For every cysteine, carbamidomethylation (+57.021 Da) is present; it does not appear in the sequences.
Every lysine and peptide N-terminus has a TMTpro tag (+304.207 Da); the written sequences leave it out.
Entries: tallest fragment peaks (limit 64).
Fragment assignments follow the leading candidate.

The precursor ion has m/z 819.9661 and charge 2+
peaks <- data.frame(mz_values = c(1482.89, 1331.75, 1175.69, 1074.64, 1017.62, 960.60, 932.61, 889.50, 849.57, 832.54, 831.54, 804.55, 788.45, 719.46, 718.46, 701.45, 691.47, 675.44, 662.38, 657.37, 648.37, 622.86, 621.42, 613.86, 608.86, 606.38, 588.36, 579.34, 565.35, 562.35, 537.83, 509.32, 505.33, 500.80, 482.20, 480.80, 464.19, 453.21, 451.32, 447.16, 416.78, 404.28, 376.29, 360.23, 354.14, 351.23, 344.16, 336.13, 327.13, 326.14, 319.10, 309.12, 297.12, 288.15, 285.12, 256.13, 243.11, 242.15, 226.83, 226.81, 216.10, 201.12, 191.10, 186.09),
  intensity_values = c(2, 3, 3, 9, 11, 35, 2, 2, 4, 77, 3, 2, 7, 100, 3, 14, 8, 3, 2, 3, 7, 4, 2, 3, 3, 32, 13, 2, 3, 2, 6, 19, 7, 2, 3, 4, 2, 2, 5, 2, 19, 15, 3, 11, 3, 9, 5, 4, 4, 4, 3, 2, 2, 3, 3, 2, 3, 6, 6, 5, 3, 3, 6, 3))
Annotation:
186.09 → int(QG)
191.10 → y2
201.12 → int(VT)
216.10 → int(GGT)
242.15 → int(IQ)
243.11 → int(QGG)
288.15 → int(SVT)
344.16 → int(QGGT)
376.29 → a1
404.28 → b1
505.33 → b2
588.36 → b3-H2O
606.38 → b3
691.47 → a4
701.45 → b4-H2O
719.46 → b4
804.55 → a5
832.54 → b5
932.61 → a6
960.60 → b6
1017.62 → b7
1074.64 → b8
1175.69 → b9
1331.75 → b11-H2O
Peptide call: VTTIIQGGTSSVTA [very high]
Modifications: only the fixed ones
Molecular formula: C64[13C]7H124N16[15N]2O25
Monoisotopic mass: 1637.9161 Da
Intensity explained: 67%
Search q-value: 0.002
Specificity: one end was not made by the enzyme

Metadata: Proteolysis was carried out with trypsin. These spectra were measured on Orbitrap Fusion Lumos.